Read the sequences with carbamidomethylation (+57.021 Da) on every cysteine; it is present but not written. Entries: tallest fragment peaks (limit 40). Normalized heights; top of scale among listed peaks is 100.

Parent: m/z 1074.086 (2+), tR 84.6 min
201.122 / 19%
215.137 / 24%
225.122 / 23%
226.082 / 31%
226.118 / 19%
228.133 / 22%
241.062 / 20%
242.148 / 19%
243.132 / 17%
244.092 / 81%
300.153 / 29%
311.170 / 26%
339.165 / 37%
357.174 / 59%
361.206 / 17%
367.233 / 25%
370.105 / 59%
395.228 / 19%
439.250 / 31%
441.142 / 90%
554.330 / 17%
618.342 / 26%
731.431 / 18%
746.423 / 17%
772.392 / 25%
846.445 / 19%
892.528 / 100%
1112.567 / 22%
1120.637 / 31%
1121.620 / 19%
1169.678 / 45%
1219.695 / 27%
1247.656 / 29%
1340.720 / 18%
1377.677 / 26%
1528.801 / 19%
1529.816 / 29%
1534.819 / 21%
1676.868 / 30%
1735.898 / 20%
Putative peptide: ELGLAESDIVDIPQLFFLK (90%)
Theoretical neutral mass: 2146.1562 Da | Backbone bonds with an ion: 7 of 18 | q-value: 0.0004 | Observed mass: 2146.157 Da
Fragment matches:
y4: 554.330
y7 +PQL: 892.528
y9 +DI: 1120.637
y10 +V: 1219.695
y13 +SDI: 1534.819
b2 +EL: 243.132
b3 +G: 300.153
b2-18: 225.122
b4-18: 395.228
a2: 215.137
int. GLA: 242.148
int. PQLFFL: 746.423

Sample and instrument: This sample is of Homo sapiens origin. Conditions of this sample: material: saliva. The peptides come from proteins digested with trypsin. Recorded with HCD fragmentation (instrument: Q Exactive).